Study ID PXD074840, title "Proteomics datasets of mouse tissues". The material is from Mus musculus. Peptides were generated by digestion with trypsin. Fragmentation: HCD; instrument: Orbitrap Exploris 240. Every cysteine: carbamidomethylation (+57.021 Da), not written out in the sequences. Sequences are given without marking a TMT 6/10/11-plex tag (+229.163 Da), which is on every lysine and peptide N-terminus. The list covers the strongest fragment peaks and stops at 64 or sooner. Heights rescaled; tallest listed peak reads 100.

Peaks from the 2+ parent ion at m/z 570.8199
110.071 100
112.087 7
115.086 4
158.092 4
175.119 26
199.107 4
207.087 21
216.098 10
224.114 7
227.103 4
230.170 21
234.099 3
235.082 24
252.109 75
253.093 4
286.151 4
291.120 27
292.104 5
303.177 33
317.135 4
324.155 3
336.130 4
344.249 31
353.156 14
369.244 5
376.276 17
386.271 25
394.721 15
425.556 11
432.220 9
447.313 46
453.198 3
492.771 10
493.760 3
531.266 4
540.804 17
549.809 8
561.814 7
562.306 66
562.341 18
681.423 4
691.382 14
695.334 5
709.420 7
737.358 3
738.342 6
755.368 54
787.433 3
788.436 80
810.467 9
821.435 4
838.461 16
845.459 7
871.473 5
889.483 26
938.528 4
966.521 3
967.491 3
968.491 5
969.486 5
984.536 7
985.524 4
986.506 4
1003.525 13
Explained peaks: [(112.087, "imm(R-NH3)"), (158.092, "y1-NH3"), (175.119, "y1"), (230.170, "tag ion"), (286.151, "y2-NH3"), (303.177, "y2"), (324.155, "PPE internal"), (386.271, "b1"), (432.220, "y3"), (453.198, "PPEE internal"), (561.814, "prec-H2O^2"), (562.306, "prec-NH3^2"), (681.423, "a4"), (709.420, "b4"), (737.358, "y6-H2O"), (738.342, "y6-NH3"), (755.368, "y6"), (810.467, "a5"), (821.435, "b5-NH3"), (838.461, "b5"), (938.528, "a6"), (966.521, "b6")]
Peptide matches:
1) RPPEEQR (prob. 0.98)
Chemical formula: C45[13C]4H82N15[15N]O15
Calculated monoisotopic mass: 1139.6250 Da
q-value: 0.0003
Protein: Elongin-B (Elob, P62869)
Taxon: Mus musculus